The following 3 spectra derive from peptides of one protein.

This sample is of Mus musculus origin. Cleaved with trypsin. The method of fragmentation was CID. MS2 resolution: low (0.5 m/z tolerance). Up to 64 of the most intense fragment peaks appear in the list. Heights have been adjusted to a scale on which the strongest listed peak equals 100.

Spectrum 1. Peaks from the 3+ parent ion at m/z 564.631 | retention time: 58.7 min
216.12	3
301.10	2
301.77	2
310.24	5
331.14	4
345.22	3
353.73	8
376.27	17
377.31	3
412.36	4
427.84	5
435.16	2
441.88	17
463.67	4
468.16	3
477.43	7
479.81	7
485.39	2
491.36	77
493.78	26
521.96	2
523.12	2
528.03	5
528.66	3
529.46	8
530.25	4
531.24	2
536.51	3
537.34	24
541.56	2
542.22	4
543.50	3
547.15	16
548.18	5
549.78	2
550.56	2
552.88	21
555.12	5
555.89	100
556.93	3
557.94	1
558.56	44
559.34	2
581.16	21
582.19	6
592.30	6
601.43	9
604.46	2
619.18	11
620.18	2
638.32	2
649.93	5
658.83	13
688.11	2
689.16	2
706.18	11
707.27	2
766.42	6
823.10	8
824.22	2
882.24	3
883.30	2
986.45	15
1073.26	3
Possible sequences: {"[TMT6plex]-FNFQGYSQDK[TMT6plex]": 0.99}
Peak annotations: y3^2+ 310.24 | y4^2+ 353.73 | y1 376.27 | b5^2+ 412.36 | y5^2+ 435.16 | y6^2+ 463.67 | y2 491.36 | b6^2+ 493.78 | b7^2+ 537.34 | prec-H2O^3+ 558.56 | y8^2+ or b8^2+ 601.43 | y3 619.18 | y3 iso1 620.18 | b3 638.32 | b9^2+ or y9^2+ 658.83 | y4 706.18 | y4 iso1 707.27 | b4 766.42 | b6 986.45

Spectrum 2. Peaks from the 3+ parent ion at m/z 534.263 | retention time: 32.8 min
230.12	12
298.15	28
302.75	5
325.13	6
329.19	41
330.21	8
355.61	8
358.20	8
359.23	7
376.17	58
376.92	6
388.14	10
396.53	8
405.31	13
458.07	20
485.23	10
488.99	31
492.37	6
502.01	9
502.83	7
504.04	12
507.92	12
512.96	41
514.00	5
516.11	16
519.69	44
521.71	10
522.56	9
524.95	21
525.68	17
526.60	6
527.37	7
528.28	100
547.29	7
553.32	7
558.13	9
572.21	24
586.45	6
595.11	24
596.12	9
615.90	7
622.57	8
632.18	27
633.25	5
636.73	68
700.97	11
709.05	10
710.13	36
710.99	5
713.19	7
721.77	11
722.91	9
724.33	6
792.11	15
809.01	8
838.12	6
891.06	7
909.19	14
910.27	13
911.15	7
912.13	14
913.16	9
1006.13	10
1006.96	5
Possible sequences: {"[TMT6plex]-TGPFC[Carbamidomethyl]VDHEPGR": 0.99}
Peak annotations: y5^2+ 298.15 | y3 329.19 | y6^2+ 355.61 | b2 388.14 | y7^2+ or y10^3+ 405.31 | y4 458.07 | y8^2+ or b3 485.23 | prec-H2O^3+ 528.28 | b8^2+ 572.21 | y5 595.11 | y5 iso1 596.12 | b4 632.18 | b4 iso1 633.25 | b9^2+ 636.73 | y6 710.13 | y6 iso1 710.99 | b5 or y7-NH3 792.11

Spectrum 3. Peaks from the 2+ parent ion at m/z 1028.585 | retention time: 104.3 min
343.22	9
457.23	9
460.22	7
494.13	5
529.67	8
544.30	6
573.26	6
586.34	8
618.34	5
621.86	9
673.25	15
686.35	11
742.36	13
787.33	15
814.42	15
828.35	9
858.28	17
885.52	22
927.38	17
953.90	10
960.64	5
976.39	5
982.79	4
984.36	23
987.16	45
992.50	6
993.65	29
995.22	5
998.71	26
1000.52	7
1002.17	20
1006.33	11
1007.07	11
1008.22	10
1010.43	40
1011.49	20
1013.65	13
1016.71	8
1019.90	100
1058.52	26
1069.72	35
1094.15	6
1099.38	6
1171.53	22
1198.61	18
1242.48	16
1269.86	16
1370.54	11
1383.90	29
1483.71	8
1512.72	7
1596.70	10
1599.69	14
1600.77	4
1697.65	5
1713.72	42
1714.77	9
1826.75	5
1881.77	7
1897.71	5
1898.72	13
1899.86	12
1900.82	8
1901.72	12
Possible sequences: {"[TMT6plex]-INSENAEALAQLLTLAR": 0.99}
Peak annotations: b1 343.22 | b2 457.23 | y4 460.22 | b3 544.30 | y5 573.26 | b4 673.25 | y6 686.35 | b5 787.33 | y7 814.42 | b6 858.28 | y8 885.52 | b7 987.16 | y9 998.71 | prec-H2O^2+ 1019.90 | b8 1058.52 | y10 1069.72 | b9 1171.53 | y11 1198.61 | b10 1242.48 | y12 1269.86 | b11 1370.54 | y13 1383.90 | b12 1483.71 | y14 1512.72 | b13 1596.70 | y15 1599.69 | y15 iso1 1600.77 | b14 1697.65 | y16 1713.72 | y16 iso1 1714.77 | b16 1881.77

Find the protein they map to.
E3 ubiquitin-protein ligase UBR1 (Ubr1, O70481).